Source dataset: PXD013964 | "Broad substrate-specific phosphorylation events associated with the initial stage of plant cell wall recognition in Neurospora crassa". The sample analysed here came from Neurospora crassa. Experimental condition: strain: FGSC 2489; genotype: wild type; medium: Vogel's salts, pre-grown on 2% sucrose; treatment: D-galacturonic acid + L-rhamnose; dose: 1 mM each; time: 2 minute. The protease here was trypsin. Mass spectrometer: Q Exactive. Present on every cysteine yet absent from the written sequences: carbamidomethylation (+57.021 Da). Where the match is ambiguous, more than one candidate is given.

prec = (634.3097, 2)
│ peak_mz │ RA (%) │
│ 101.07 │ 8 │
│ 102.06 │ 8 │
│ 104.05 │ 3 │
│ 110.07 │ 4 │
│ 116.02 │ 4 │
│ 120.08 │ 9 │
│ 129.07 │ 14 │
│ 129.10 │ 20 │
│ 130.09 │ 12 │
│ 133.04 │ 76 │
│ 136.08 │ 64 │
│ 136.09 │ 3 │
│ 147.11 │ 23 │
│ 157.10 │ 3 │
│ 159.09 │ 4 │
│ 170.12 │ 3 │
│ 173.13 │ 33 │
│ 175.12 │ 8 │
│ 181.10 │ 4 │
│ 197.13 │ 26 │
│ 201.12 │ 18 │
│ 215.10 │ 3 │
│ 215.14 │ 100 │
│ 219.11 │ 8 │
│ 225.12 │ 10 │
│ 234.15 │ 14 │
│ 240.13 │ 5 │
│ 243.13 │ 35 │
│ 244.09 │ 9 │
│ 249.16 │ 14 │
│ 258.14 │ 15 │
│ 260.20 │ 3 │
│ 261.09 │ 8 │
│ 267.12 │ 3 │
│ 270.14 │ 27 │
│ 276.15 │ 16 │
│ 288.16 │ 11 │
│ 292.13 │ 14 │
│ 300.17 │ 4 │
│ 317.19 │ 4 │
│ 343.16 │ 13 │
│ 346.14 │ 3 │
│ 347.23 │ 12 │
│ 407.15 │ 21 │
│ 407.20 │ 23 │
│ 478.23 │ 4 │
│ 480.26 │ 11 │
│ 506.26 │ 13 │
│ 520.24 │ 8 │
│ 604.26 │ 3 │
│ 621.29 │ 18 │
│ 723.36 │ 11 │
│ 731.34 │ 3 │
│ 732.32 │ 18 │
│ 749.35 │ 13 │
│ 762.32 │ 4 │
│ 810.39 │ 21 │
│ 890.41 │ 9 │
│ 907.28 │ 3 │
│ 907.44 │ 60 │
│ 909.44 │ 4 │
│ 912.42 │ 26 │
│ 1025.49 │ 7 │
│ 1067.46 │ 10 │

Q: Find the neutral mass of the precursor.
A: The neutral mass is 1266.605 Da, from (m/z − 1.00728) × 2.

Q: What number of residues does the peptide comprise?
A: It contains 10 residues.

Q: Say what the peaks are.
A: 215.14 a2; 136.08 imm. Y; 243.13 b2; 912.42 y7; 147.11 y1; 407.20 y3; 129.10 y1-H2O; 621.29 y5; 732.32 y6-NH3; 276.15 y2; 258.14 y2-H2O; 292.13 internal-YQ; 343.16 internal-QDV; 749.35 y6; 506.26 y4; 130.09 y1-NH3; 225.12 b2-H2O; 244.09 internal-QD; 102.06 a1; 520.24 internal-IYQD; 261.09 internal-ME; 101.07 imm. Q; 1025.49 y8; 731.34 y6-H2O; 215.10 internal-DV; 346.14 internal-DVM; 104.05 imm. M; 604.26 y5-NH3

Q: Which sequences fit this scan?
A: EIIYQDVMEK [strong]

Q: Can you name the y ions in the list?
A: y1, y2, y3, y4, y5, y6, y7 and y8.

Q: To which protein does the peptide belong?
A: Small ribosomal subunit protein mS45 (mrps35, Q7SHB2), residues 126 to 135.

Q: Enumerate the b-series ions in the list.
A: b2.

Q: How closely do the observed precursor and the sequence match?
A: The theoretical value, m/z 634.3156, yields a relative error of -9.3 ppm.